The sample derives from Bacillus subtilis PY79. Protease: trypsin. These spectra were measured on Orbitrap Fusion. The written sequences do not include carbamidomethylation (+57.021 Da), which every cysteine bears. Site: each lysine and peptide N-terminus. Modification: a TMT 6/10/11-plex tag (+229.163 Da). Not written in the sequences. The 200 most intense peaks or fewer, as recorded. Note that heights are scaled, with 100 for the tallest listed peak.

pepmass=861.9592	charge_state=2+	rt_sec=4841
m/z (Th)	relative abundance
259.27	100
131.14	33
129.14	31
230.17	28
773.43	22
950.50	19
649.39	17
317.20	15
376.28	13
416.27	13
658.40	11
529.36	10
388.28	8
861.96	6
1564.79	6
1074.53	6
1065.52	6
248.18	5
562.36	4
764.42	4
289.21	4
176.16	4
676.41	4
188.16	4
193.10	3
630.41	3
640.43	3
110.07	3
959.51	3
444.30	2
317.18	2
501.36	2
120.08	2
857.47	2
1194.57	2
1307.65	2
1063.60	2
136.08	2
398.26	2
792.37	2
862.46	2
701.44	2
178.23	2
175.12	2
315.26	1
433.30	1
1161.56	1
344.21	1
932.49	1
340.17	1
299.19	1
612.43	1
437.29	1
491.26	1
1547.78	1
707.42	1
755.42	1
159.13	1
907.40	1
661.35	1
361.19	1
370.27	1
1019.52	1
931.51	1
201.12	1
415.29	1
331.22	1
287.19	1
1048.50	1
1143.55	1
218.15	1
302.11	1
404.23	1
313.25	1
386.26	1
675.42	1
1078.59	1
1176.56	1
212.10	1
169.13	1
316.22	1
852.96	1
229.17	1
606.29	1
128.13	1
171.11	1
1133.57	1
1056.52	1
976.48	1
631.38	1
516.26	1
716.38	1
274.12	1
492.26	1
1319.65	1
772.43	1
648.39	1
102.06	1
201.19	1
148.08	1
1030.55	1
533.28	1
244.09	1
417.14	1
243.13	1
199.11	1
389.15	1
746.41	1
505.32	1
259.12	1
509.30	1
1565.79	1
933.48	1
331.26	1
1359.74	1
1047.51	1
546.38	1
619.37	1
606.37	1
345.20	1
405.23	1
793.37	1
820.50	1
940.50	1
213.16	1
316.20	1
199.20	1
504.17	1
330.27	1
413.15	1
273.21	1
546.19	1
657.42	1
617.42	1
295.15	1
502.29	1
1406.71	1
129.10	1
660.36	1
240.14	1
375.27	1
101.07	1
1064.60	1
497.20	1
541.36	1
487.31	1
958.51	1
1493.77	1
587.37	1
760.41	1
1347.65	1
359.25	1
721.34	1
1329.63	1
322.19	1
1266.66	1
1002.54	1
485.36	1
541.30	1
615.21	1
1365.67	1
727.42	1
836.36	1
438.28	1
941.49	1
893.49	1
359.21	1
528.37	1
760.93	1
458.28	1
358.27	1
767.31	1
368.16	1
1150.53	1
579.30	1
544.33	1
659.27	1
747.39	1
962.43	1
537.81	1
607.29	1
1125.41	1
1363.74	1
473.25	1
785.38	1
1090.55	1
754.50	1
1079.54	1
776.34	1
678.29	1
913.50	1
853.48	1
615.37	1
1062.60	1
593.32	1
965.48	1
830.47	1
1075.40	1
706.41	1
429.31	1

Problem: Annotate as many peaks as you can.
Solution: 131.14 reporter, 129.14 reporter, 230.17 whole tag, 773.43 b5, 950.50 y5, 649.39 y3, 317.20 b1, 376.28 y1, 416.27 b2, 658.40 b4, 529.36 b3, 388.28 a2, 861.96 parent^2+, 1074.53 b7, 1065.52 y6, 562.36 y2, 764.42 y4, 289.21 a1, 630.41 a4, 959.51 b6, 501.36 a3, 1194.57 y7, 1307.65 y8, 398.26 b2-18, 862.46 parent^2+ 13C, 1161.56 b8, 932.49 y5-18, 755.42 b5-18, 931.51 a6, 1048.50 y6-17, 1143.55 b8-18, 302.11 int N(+0.98)W, 1176.56 y7-18, 852.96 parent-18^2+, 128.13 reporter, 1133.57 a8, 1056.52 b7-18, 631.38 y3-18, 274.12 int SW, 1319.65 a9, 102.06 imm E, 417.14 int N(+0.98)WD, 243.13 int LE, 389.15 int WDS, 746.41 y4-18, 933.48 y5-17, 1047.51 y6-18, 213.16 int VL, 504.17 int N(+0.98)WDS, 546.19 int EN(+0.98)WD, 1406.71 y9, 1347.65 b9, 359.25 y1-17, 1329.63 b9-18, 941.49 b6-18, 358.27 y1-18, 747.39 y4-17

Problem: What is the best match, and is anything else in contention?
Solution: SVLEN(+0.98)WDSWK (99%)